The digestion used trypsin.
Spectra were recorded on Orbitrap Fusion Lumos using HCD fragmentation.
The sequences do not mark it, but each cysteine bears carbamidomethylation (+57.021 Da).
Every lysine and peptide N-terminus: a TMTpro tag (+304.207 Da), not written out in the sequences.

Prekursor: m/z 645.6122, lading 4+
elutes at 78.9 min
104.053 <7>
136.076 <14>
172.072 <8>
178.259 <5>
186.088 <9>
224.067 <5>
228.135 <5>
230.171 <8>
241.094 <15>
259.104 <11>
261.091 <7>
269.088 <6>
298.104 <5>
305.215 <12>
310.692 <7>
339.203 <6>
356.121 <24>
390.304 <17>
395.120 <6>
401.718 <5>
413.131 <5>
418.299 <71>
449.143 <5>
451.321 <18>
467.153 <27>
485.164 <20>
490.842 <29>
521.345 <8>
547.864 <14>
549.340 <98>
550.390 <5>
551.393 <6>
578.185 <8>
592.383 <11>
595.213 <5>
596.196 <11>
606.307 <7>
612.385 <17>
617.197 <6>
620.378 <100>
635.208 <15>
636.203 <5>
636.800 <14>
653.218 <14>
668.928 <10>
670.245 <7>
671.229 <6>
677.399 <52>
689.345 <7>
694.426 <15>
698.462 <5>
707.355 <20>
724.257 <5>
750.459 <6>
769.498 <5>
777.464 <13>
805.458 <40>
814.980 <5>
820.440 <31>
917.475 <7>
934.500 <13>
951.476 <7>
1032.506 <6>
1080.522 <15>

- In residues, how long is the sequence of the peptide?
  It contains 14 residues.

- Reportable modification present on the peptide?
  None to report.

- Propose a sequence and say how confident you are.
    GEDTLMEYLENPKK 99%

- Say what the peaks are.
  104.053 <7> M immonium
136.076 <14> Y immonium
172.072 <8> ?
178.259 <5> ?
186.088 <9> ?
224.067 <5> ?
228.135 <5> ?
230.171 <8> ?
241.094 <15> ?
259.104 <11> ?
261.091 <7> ?
269.088 <6> ?
298.104 <5> ?
305.215 <12> intact tag
310.692 <7> ?
339.203 <6> ?
356.121 <24> ?
390.304 <17> ?
395.120 <6> ?
401.718 <5> ?
413.131 <5> ?
418.299 <71> ?
449.143 <5> ?
451.321 <18> y1
467.153 <27> ?
485.164 <20> ?
490.842 <29> y3^2
521.345 <8> ?
547.864 <14> y4^2
549.340 <98> ?
550.390 <5> ?
551.393 <6> ?
578.185 <8> ?
592.383 <11> ?
595.213 <5> ?
596.196 <11> ?
606.307 <7> b3
612.385 <17> y5^2
617.197 <6> ?
620.378 <100> ?
635.208 <15> ?
636.203 <5> ?
636.800 <14> ?
653.218 <14> ?
668.928 <10> y6^2
670.245 <7> ?
671.229 <6> ?
677.399 <52> ?
689.345 <7> b4-H2O
694.426 <15> ?
698.462 <5> ?
707.355 <20> b4
724.257 <5> ?
750.459 <6> y7^2
769.498 <5> ?
777.464 <13> ?
805.458 <40> ?
814.980 <5> y8^2
820.440 <31> b5
917.475 <7> ?
934.500 <13> ?
951.476 <7> b6
1032.506 <6> ?
1080.522 <15> b7

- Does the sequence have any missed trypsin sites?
  No cut occurred after K13, so the count is 1.

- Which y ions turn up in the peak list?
  y1, y3, y4, y5, y6, y7 and y8.

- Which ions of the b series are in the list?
  b3, b4, b5, b6 and b7.

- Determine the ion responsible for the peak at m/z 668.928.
  m/z 668.928, ion y6^2, the last 6 residues (LENPKK), charge 2+.